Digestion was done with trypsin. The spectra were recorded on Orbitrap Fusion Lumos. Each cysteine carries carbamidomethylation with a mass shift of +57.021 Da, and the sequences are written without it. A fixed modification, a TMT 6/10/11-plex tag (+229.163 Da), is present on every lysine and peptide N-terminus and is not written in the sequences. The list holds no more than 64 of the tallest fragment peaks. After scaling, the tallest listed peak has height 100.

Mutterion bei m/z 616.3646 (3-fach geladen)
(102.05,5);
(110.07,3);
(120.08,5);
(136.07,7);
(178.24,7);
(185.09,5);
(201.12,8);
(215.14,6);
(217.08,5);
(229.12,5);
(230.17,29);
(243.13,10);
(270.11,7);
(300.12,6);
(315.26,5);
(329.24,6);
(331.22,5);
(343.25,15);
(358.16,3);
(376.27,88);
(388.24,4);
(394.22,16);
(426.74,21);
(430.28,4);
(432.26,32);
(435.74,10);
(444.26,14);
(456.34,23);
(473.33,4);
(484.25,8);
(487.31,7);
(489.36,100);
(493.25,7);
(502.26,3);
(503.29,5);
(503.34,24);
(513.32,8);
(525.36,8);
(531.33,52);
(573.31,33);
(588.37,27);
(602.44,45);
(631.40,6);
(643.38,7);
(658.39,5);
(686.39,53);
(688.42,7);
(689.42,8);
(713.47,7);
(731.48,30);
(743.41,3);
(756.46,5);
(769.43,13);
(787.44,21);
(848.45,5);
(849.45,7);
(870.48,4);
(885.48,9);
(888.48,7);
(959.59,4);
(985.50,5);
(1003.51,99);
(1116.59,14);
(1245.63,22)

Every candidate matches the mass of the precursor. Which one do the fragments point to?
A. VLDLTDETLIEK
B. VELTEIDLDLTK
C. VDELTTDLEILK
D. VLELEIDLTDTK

Candidate C, VDELTTDLEILK. Looking at matched b and y ions, we get 4 for A, 2 for B, 14 for C and 2 for D.

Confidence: 99%
Fragment ions:
376.27	y1
489.36	y2
602.44	y3
731.48	y4
959.59	y6
329.24	b1
444.26	b2
573.31	b3
686.39	b4
787.44	b5
888.48	b6
1003.51	b7
1116.59	b8
1245.63	b9
713.47	y4-H2O
769.43	b5-H2O
870.48	b6-H2O
985.50	b7-H2O
658.39	a4
201.12	DL-CO internal
215.14	LT internal
217.08	TD internal
229.12	DL internal
243.13	EL internal
358.16	DEL internal
102.05	imm(E)
230.17	cleaved tag